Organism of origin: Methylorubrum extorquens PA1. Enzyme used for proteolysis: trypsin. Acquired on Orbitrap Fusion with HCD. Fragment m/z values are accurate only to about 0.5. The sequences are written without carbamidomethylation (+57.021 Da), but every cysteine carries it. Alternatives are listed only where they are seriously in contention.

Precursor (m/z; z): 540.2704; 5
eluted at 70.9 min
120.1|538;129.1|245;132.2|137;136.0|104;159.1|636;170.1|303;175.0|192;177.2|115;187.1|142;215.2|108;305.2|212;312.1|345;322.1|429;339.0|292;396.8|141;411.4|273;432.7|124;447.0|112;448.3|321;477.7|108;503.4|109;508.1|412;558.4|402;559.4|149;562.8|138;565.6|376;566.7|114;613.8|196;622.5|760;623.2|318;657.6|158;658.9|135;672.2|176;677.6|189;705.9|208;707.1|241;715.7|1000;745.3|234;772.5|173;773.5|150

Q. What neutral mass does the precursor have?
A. From (m/z − 1.00728) × 5 we get 2696.316 Da.

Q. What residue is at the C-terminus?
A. Arginine, symbol R.

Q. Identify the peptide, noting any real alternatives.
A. WYDPAKGFGFVSVNDGGKDVFVHR
How sure: very strong, 99%
Alternative assignments: n/a

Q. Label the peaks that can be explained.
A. 175.0 = y1+, 312.1 = y2+, 411.4 = y3+, 558.4 = y4+, 657.6 = y5+, 772.5 = y6+, 508.1 = y9++, 565.6 = y10++, 622.5 = y11++, 672.2 = y12++, 715.7 = y13++, 477.7 = y13+++, 745.3 = y21+++, 322.1 = a2+, 120.1 = imm. F, 136.0 = imm. Y, 159.1 = imm. W, 559.4 = y4+ 13C

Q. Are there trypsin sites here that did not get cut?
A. Missed cleavage count: 2; located after K6 and K18.

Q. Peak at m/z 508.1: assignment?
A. The ion observed at m/z 508.1 is y9++. It represents the last 9 residues (GGKDVFVHR), charge 2+.

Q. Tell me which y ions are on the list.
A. y1, y2, y3, y4, y5, y6, y9, y10, y11, y12, y13 and y21.